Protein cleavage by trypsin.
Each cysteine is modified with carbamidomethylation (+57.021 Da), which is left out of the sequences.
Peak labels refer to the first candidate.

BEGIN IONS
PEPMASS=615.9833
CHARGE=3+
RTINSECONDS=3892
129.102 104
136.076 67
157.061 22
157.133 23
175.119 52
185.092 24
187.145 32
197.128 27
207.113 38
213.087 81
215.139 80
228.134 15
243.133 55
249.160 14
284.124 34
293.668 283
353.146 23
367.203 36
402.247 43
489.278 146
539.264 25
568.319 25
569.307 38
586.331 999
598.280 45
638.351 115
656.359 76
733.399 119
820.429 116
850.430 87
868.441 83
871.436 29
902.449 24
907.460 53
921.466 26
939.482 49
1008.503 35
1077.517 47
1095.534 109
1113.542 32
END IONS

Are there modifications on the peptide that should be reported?
No reportable modification.

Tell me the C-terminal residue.
The residue is arginine (R).

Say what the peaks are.
175.119 (y1); 402.247 (y4); 489.278 (y5); 586.331 (y6); 293.668 (y6²⁺); 733.399 (y7); 367.203 (y7²⁺); 820.429 (y8); 907.460 (y9); 243.133 (b2); 656.359 (b6); 868.441 (b8); 939.482 (b9); 1113.542 (b11); 568.319 (y6-H2O); 569.307 (y6-NH3); 638.351 (b6-H2O); 850.430 (b8-H2O); 921.466 (b9-H2O); 1008.503 (b10-H2O); 1095.534 (b11-H2O); 215.139 (a2); 185.092 (internal-PS); 213.087 (internal-PD); 228.134 (internal-GGL); 284.124 (internal-GEP)

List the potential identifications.
ELVKGEPDASSFPSGGLR
Match confidence: very high, 99%

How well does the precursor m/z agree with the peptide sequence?
A theoretical m/z of 615.9829 puts the error at +0.7 ppm.